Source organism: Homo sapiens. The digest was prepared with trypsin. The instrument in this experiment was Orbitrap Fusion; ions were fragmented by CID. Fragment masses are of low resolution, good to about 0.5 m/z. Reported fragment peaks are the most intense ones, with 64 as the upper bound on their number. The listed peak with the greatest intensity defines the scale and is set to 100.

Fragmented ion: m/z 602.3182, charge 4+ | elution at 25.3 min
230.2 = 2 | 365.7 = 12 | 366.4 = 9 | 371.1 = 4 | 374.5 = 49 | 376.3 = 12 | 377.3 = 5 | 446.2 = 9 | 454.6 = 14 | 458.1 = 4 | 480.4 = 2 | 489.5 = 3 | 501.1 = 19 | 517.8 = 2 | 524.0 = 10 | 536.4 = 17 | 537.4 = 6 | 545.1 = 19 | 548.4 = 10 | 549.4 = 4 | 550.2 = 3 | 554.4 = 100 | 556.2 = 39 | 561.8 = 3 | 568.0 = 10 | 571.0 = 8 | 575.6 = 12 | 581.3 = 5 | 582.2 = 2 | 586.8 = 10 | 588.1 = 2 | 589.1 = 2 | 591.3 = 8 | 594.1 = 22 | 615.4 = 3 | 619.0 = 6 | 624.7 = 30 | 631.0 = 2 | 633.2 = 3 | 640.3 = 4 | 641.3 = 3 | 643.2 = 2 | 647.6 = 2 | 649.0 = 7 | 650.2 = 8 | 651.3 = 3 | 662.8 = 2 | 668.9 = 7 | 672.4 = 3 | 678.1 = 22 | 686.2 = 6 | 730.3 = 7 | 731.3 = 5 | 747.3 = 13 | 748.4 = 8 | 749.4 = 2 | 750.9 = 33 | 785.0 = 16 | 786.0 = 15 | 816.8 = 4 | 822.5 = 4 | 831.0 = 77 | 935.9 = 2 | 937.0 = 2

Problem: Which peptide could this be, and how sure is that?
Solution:
- [+229.1629]-IHSGEK[+229.1629]PYEC[+57.0215]PNC[+57.0215]K[+229.1629] - 0.99

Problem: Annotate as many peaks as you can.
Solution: 374.5 y4^2; 376.3 y1; 454.6 y5^2; 480.4 b2; 536.4 y2; 537.4 y2 isotope; 554.4 b10^3; 556.2 b6^2; 649.0 y8^2; 650.2 y3; 651.3 y3 isotope; 686.2 b8^2; 747.3 y4; 748.4 y4 isotope; 750.9 b9^2

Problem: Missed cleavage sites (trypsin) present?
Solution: No, none.

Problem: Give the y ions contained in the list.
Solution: y1, y2, y3, y4, y5 and y8.

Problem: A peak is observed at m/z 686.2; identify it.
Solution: It is b8^2 at m/z 686.2: the first 8 residues (IHSGEKPY), charge 2+.

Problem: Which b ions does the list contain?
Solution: b2, b6, b8, b9 and b10.